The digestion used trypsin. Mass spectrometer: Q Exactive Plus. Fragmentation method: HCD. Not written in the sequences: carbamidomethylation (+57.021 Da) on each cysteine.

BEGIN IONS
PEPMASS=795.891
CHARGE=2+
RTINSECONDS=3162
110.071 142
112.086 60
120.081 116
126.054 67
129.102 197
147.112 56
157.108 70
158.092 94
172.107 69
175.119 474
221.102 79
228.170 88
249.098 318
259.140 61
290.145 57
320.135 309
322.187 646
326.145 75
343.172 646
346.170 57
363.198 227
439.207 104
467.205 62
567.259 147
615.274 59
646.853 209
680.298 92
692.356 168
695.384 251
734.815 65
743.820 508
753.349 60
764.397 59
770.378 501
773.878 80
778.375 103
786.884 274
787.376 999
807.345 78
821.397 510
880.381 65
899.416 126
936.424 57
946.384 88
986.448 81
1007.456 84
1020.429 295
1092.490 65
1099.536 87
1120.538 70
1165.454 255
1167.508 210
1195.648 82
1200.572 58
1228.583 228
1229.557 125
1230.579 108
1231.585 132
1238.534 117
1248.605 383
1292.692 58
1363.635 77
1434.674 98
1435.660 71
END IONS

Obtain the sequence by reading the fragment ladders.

Precursor (2+) at m/z 795.891: neutral mass 1589.767 Da.

y ladder, starting at 19.018 for water plus a proton, read from the C-terminus:
y1 175.119: +156.101 = R
y3 363.198: +188.079 = perhaps G + M, or S + T (order unknown)
y ion 692.356: +329.158 = a gap, not read here
y ion 821.397: +129.041 = E
y ion 936.424: +115.027 = D
y ion 1007.456: +71.032 = A
y ion 1120.538: +113.082 = L/I
y ion 1248.605: +128.067 = Q
y ion 1363.635: +115.030 = D
y ion 1434.674: +71.039 = A
Remainder from the last y ion to MH+: 156.10 = R

b series, read from the N-terminus, starting from a proton (1.007):
b ion 343.172: +342.165 = perhaps R + W (order unknown)
b ion 770.378: +427.206 = a gap, not read here
b ion 899.416: +129.038 = E
b ion 986.448: +87.032 = S
b ion 1099.536: +113.088 = L/I
b ion 1228.583: +129.047 = E
From the final b ion to the full peptide (MH+, water subtracted): 344.18 = a gap, not read here

Sequence with mass gaps: RADQLADESLE[gap 188.079]R. Read L as L or I.

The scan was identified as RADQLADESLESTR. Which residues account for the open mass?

ST accounts for the 188.079 gap (calc. 188.080).
Its calculated mass is 1589.765 Da, and the precursor gives 1589.767.

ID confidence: high, 99%
Fragment assignments:
- 112.086: immonium R-NH3
- 157.108: y1-H2O
- 158.092: y1-NH3
- 175.119: y1
- 259.140: y2-NH3
- 326.145: b3-NH3
- 343.172: b3
- 346.170: y3-NH3
- 363.198: y3
- 692.356: y6
- 753.349: b7-NH3
- 770.378: b7
- 786.884: parent-H2O++
- 787.376: parent-NH3++
- 821.397: y7
- 899.416: b8
- 936.424: y8
- 986.448: b9
- 1007.456: y9
- 1099.536: b10
- 1120.538: y10
- 1228.583: b11
- 1231.585: y11-NH3
- 1248.605: y11
- 1363.635: y12
- 1434.674: y13